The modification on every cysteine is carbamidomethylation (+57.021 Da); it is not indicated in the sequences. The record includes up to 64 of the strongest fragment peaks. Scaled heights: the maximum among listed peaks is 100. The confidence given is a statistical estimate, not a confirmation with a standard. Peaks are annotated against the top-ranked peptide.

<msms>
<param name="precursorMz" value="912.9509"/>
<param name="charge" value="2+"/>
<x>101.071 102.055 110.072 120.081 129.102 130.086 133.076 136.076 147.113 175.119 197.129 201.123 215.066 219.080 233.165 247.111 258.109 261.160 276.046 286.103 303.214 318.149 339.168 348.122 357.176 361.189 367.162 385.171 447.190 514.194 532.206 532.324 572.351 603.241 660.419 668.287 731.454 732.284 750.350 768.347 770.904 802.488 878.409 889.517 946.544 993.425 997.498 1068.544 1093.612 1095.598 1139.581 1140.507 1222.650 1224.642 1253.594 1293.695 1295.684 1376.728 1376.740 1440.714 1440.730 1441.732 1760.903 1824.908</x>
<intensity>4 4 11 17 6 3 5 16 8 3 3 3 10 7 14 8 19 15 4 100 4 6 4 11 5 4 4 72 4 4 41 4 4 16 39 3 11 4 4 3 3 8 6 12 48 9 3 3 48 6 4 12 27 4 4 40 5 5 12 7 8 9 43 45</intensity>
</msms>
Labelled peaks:
147.113  y1 +K
303.214  y2 +R
660.419  y5 +PFL
731.454  y6 +A
802.488  y7 +A
889.517  y8 +S
946.544  y9 +G
1093.612  y10 +F
1222.650  y11 +E
1293.695  y12 +A
1440.730  y13 +M[Oxidation]
215.066  b2 +[Acetyl]-GD
286.103  b3 +A
385.171  b4 +V
532.206  b5 +M[Oxidation]
603.241  b6 +A
732.284  b7 +E
129.102  y1-H2O
130.086  y1-NH3
1376.728  y13-CH4SO
367.162  b4-H2O
514.194  b5-H2O
668.287  b7-CH4SO
258.109  a3
357.176  a4
219.080  internal M[Oxidation]A
233.165  internal FL-CO
247.111  internal VM[Oxidation]
261.160  internal FL
318.149  internal AVM[Oxidation]
348.122  internal M[Oxidation]AE
447.190  internal VM[Oxidation]AE
102.055  immonium E
120.081  immonium F
1441.732  y13 M+1
Rank 1: [Acetyl]-GDAVM[Oxidation]AEFGSAAPFLRK (near certain, 99%)
Modifications: acetylation on the N-terminus and oxidation on M5
Formula: C81H125N21O25S
Theoretical neutral mass: 1823.8876 Da
Mass error: -0.2 ppm
Explained intensity: 73%
Bond coverage: 13 of 16
Taxon: Danio rerio
Measured neutral mass: 1823.887 Da
Residues the ladder does not order: G1-D2, P13-L15

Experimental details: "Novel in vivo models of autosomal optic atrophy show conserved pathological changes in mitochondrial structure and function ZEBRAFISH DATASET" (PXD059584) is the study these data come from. Taxon: Danio rerio. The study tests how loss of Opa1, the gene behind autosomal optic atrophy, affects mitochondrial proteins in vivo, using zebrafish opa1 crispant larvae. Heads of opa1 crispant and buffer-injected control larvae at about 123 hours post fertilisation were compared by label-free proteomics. 25 larval heads lysed in LYSE buffer with beads and sonication; iST kit (PreOmics) digestion; C18 nano-LC (Ultimate 3000 RSLCnano) on Q Exactive, HCD; MaxQuant label-free quantification. Sample conditions: material: larval heads. Protease used: trypsin. Note that the instrument was Q Exactive. The software merged each recognised isotope cluster into one peak at charge 1.